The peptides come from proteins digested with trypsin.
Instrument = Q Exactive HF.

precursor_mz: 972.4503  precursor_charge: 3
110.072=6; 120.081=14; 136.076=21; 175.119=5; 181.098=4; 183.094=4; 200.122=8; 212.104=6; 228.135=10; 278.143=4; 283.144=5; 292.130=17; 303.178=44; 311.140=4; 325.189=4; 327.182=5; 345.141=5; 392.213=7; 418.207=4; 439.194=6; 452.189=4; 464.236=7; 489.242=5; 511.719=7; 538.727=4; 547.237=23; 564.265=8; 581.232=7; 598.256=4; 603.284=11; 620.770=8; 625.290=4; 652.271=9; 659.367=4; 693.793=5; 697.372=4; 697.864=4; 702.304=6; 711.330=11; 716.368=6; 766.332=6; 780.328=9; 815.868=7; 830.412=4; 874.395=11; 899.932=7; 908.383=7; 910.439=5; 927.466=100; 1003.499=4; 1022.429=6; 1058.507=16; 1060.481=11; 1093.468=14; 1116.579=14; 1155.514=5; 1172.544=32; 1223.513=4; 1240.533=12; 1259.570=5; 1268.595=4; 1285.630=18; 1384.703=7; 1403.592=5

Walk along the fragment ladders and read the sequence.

At charge 3+, a precursor m/z of 972.4503 gives a neutral mass of 2914.329 Da.

y series, C-terminal residue first, counted from water plus a proton (19.018):
y1 175.119: +156.101 = R
y2 303.178: +128.059 = Q
y3 418.207: +115.029 = D
y4 489.242: +71.035 = A
y5 603.284: +114.042 = N
y6 716.368: +113.084 = L/I
y7 830.412: +114.044 = N
y8 927.466: +97.054 = P
y9 1058.507: +131.041 = M
y10 1172.544: +114.037 = N
y11 1285.630: +113.086 = L/I
y12 1384.703: +99.073 = V
Gap from the last y ion to MH+: 1530.63 = an unassigned stretch

With a proton (1.007) as the starting point, the b ladder from the N-terminus reads:
b? 452.189: +451.182 = an unassigned stretch
b? 581.232: +129.043 = E
b? 652.271: +71.039 = A
b? 780.328: +128.057 = Q
b? 908.383: +128.055 = Q
b? 1022.429: +114.046 = N
b? 1093.468: +71.039 = A
b? 1240.533: +147.065 = F
b? 1403.592: +163.059 = Y

From b 1403.592, y 1384.703 and the neutral mass: 128.05 = Q

What the steps support is <451.182>EAQQNAFYQVLNMPNLNADQR; they leave the rest open. Leu and Ile weigh the same, so both are written L.

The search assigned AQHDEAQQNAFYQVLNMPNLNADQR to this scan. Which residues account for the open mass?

AQHD accounts for the 451.182 gap (calc. 451.182).
The peptide's calculated mass is 2914.342 Da.

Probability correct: 90%
Identified fragments:
- immonium H, 110.072
- immonium F, 120.081
- immonium Y, 136.076
- y1, 175.119
- PN internal, 212.104
- QV internal, 228.135
- FY-CO internal, 283.144
- YQ internal, 292.130
- y2, 303.178
- FY internal, 311.140
- PNL internal, 325.189
- y3, 418.207
- b4, 452.189
- y8 2+, 464.236
- y4, 489.242
- b9 2+, 511.719
- b10-NH3 2+, 538.727
- b10 2+, 547.237
- b5, 581.232
- y5, 603.284
- b11 2+, 620.770
- b6, 652.271
- b12-NH3 2+, 693.793
- b12 2+, 702.304
- y6, 716.368
- b13 2+, 766.332
- b7, 780.328
- b14 2+, 815.868
- y7, 830.412
- b8, 908.383
- y8-NH3, 910.439
- y8, 927.466
- b9, 1022.429
- y9, 1058.507
- b10, 1093.468
- y10-NH3, 1155.514
- y10, 1172.544
- b11-NH3, 1223.513
- b11, 1240.533
- y11, 1285.630
- y12, 1384.703
- b12, 1403.592
Probable co-eluting peptide: ATGDIATVHHLPPTLMAQWYFGDASSK/3 at m/z 972.14, with b4 345.141, y4 392.213, y6 564.265, y7 711.330, y8 874.395, b10 1003.499, y9 1060.481, b11 1116.579, y11 1259.570